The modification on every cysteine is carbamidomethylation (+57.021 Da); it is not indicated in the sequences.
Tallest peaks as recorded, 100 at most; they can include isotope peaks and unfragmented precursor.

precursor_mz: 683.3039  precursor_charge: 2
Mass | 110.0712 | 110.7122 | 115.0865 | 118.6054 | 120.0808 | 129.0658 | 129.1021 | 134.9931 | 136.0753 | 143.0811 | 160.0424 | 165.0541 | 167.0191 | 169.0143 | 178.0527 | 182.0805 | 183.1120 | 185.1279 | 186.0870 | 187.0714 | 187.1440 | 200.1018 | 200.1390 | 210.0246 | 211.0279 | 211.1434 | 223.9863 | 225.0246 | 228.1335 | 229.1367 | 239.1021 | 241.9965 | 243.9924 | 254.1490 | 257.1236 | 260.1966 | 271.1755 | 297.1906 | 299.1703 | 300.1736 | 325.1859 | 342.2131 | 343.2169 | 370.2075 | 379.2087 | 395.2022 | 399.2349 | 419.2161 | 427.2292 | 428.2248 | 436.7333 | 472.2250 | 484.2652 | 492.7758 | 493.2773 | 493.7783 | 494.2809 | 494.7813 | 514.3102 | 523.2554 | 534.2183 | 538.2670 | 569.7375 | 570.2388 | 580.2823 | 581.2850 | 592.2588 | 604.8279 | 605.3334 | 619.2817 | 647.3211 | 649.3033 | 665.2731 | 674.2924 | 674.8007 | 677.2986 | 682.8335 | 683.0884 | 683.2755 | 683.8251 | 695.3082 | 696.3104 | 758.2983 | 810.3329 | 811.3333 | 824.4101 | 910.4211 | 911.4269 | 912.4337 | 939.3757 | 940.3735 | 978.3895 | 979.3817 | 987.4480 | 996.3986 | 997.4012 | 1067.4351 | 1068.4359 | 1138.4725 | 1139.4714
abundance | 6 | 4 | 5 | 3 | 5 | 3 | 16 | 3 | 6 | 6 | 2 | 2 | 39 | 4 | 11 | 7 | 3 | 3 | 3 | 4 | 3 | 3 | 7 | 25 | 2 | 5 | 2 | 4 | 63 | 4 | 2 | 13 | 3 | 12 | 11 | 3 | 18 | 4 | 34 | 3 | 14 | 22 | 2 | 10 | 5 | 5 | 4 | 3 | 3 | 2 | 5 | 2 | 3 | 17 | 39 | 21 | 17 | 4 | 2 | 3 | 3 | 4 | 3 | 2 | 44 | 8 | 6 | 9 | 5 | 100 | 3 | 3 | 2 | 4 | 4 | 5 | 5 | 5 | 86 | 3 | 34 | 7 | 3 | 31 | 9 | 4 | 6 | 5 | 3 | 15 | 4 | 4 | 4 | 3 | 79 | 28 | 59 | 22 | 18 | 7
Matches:
* GGLAAGEDN[+0.9840]GQRGY - 99%
Mods: deamidation on N9
Mass error: -1.8 ppm
Share of listed intensity explained: 51%
Source protein: Alkyldihydroxyacetonephosphate synthase, peroxisomal (AGPS, O00116)
Order taken from the database: G1-L3
Peaks accounted for: [(996.3986, "y9+"), (228.1335, "b3+"), (1067.4351, "y10+"), (580.2823, "y5+"), (695.3082, "y6+"), (299.1703, "b4+"), (810.3329, "y7+"), (997.4012, "y9+ M+1"), (342.2131, "a5+"), (1068.4359, "y10+ M+1"), (271.1755, "a4+"), (1138.4725, "y11+"), (939.3757, "y8+"), (370.2075, "b5+"), (811.3333, "y7+ M+1"), (581.2850, "y5+ M+1"), (182.0805, "y1+"), (696.3104, "y6+ M+1"), (200.1390, "a3+"), (1139.4714, "y11+ M+1"), (136.0753, "imm(Y)"), (143.0811, "int(AA)"), (115.0865, "int(AA-CO)"), (395.2022, "y3+"), (399.2349, "a6+"), (978.3895, "y9-H2O+"), (940.3735, "y8+ M+1"), (187.0714, "int(GE)"), (674.2924, "precursor-H2O++"), (229.1367, "b3+ M+1"), (523.2554, "y4+"), (200.1018, "int(AAG)"), (185.1279, "int(LA)"), (534.2183, "y10++"), (300.1736, "b4+ M+1"), (129.0658, "int(AG)"), (427.2292, "b6+"), (569.7375, "y11++"), (186.0870, "int(GQ)"), (239.1021, "y2+"), (343.2169, "a5+ M+1"), (570.2388, "y11++ M+1")]

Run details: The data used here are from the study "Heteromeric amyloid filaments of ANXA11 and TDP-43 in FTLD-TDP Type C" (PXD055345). organism=Homo sapiens. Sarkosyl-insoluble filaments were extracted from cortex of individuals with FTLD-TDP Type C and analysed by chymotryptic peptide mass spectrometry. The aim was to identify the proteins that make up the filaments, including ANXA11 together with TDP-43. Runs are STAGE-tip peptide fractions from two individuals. Sample details: material: prefrontal cortex, sarkosyl-insoluble filament extract; clinical group: FTLD-TDP type C; extract: sarkosyl-insoluble, chymotrypsin digest; fraction: 1. Protease: chymotrypsin. Which instrument and fragmentation? Q Exactive Plus and HCD.